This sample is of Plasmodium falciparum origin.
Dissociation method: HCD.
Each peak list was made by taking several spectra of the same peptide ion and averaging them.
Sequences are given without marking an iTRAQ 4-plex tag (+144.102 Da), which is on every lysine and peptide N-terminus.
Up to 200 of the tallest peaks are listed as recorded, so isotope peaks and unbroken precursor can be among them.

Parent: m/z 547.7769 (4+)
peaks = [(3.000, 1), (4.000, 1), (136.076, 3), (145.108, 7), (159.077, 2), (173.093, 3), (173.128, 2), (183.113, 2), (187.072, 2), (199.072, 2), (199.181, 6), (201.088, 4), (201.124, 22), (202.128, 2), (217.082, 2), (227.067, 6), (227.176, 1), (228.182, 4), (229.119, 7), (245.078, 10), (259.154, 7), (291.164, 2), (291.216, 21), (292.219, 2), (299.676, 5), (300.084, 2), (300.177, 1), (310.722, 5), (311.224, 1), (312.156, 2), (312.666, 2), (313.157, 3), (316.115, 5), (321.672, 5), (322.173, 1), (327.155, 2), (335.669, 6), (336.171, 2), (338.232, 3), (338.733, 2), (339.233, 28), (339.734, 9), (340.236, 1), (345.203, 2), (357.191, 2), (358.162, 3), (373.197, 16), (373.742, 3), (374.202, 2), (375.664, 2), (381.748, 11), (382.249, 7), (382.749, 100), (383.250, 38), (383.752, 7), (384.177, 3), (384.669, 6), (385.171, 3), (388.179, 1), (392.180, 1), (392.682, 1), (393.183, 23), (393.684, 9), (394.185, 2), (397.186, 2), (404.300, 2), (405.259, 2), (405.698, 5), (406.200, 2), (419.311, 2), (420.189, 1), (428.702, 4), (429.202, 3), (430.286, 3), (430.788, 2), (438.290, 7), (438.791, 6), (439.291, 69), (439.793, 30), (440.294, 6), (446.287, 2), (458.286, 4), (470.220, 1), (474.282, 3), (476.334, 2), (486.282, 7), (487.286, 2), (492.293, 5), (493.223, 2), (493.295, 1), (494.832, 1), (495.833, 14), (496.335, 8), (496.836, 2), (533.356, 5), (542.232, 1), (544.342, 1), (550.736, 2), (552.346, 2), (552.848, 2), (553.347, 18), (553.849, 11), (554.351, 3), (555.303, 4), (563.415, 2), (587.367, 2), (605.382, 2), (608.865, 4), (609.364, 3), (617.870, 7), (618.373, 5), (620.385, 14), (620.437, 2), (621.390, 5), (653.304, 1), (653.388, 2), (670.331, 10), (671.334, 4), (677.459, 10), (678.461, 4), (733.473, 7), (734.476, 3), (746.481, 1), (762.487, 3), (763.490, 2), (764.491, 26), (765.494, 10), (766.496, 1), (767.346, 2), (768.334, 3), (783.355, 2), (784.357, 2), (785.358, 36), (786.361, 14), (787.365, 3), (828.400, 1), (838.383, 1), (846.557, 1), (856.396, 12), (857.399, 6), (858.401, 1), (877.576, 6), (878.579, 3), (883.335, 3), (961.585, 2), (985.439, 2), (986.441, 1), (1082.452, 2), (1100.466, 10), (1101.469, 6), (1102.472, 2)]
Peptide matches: {"NNIS(+79.97)DDAEDIISGGKK": "very strong, 99%"}
Elemental formula: C80[13C]9H151N23[15N]3O35P
Calculated mass: 2187.0786 Da
Stretches of unproven order: S4-D6
Peaks accounted for: y1 (291.22), y2 (563.42), y3 (620.44), y3^2+ (310.72), y4 (677.46), y4^2+ (339.23), y5 (764.49), y5^2+ (382.75), y6 (877.58), y6^2+ (439.29), y7^2+ (495.83), y8^2+ (553.35), y9^2+ (617.87), y10^2+ (653.39), b1 (259.15), b2 (373.20), b3 (486.28), b6 (883.34), y5-18 (746.48), y5-18^2+ (373.74), y6-18^2+ (430.29), y8-18^2+ (544.34), y9-18^2+ (608.87), b4-98 (555.30), b5-98 (670.33), b6-98 (785.36), b7-98 (856.40), b8-98 (985.44), b9-98 (1100.47), a2 (345.20), a3 (458.29), internal-DA-28 (159.08), internal-AE-28 (173.09), internal-IS-28 (173.13), internal-IS-18 (183.11), internal-DA (187.07), internal-II-28 (199.18), internal-AE (201.09), internal-IS (201.12), internal-ED-28 (217.08), internal-ED-18 (227.07), internal-II (227.18), internal-DI (229.12), internal-ED (245.08), internal-DAE (316.12), internal-EDI (358.16), internal-AEDI (429.20), internal-SGGK (474.28), cleaved tag (145.11), internal-IS isotope (202.13), y1 isotope (292.22), y3^2+ isotope (311.22), y4^2+ isotope (339.73), y4^2+ 2nd isotope (340.24), b2 isotope (374.20), y5^2+ isotope (383.25), y5^2+ 2nd isotope (383.75), y6-18^2+ isotope (430.79), y6^2+ isotope (439.79), y6^2+ 2nd isotope (440.29), b3 isotope (487.29), y7^2+ isotope (496.34), y7^2+ 2nd isotope (496.84), y8^2+ isotope (553.85), y8^2+ 2nd isotope (554.35), y9-18^2+ isotope (609.36), y9^2+ isotope (618.37), b5-98 isotope (671.33), y4 isotope (678.46), y5 isotope (765.49), y5 2nd isotope (766.50), b6-98 isotope (786.36), b6-98 2nd isotope (787.37), b7-98 isotope (857.40), b7-98 2nd isotope (858.40), y6 isotope (878.58), b8-98 isotope (986.44), b9-98 isotope (1101.47), b9-98 2nd isotope (1102.47)